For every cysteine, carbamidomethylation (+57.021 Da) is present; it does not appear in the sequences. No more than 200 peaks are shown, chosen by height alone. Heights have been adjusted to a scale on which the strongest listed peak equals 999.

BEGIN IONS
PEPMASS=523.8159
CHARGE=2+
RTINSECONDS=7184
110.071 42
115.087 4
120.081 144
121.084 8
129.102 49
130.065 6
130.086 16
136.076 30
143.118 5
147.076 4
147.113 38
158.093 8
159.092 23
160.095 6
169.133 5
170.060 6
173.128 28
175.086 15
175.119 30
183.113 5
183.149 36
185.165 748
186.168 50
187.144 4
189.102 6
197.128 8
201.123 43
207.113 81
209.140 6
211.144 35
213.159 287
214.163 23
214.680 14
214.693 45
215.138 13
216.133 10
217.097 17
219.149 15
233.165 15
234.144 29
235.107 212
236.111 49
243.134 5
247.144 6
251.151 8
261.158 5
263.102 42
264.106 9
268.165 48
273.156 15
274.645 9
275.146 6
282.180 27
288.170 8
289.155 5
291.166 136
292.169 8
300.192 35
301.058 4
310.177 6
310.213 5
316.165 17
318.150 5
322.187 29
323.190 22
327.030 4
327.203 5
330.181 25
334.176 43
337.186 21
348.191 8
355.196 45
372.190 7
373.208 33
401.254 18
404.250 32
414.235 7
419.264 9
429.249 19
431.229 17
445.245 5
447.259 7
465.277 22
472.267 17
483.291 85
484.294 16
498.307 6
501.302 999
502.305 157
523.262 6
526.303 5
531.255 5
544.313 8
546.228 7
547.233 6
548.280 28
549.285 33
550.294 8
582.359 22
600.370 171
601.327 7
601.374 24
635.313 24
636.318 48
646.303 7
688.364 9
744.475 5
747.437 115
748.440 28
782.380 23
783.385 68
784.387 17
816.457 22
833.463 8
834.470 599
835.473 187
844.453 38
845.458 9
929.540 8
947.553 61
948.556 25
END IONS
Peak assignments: 147.113 = y1; 234.144 = y2; 291.166 = y3; 404.250 = y4; 501.302 = y5; 251.151 = y5++; 600.370 = y6; 747.437 = y7; 834.470 = y8; 947.553 = y9; 213.159 = b2; 300.192 = b3; 447.259 = b4; 129.102 = y1-H2O; 130.086 = y1-NH3; 216.133 = y2-H2O; 273.156 = y3-H2O; 483.291 = y5-H2O; 582.359 = y6-H2O; 816.457 = y8-H2O; 929.540 = y9-H2O; 465.277 = y9-H2O++; 282.180 = b3-H2O; 429.249 = b4-H2O; 185.165 = a2; 419.264 = a4; 169.133 = int. VP-CO; 173.128 = int. LS-CO; 183.113 = int. LS-H2O; 183.149 = int. PL-CO; 197.128 = int. VP; 201.123 = int. LS; 207.113 = int. SF-CO; 211.144 = int. PL; 217.097 = int. SF-H2O; 219.149 = int. FV-CO; 235.107 = int. SF; 247.144 = int. FV; 268.165 = int. PLG; 310.213 = int. VPL; 316.165 = int. SFV-H2O; 330.181 = int. LSF-H2O; 334.176 = int. SFV; 348.191 = int. LSF; 355.196 = int. PLGS; 431.229 = int. SFVP; 120.081 = Imm-F; 121.084 = Imm-F M+1; 186.168 = a2 M+1; 214.163 = b2 M+1; 236.111 = int. SF M+1; 292.169 = y3 M+1; 484.294 = y5-H2O M+1; 502.305 = y5 M+1; 601.374 = y6 M+1; 748.440 = y7 M+1; 835.473 = y8 M+1; 948.556 = y9 M+1
First choice: VLSFVPLGSK [firm, 99%]
Modified residues: none
Precursor mass error: +0.1 ppm
Bonds covered: 9 of 9
Neutral mass: 1045.617 Da
Residues the ladder does not order: none

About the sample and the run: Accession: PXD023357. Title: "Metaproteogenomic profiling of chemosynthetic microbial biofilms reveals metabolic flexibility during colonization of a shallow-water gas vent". Sample conditions: organism: microbial mat metagenome (Epsilon- and Gammaproteobacteria); material: filamentous microbial biofilm; setting: shallow-water marine gas vent, about 3 m depth; extract: total protein, Laemmli buffer and urea, in-gel trypsin digest; method: label-free nanoLC-MS/MS, C18, Q Exactive HF, data-dependent acquisition. Digestion protease: trypsin.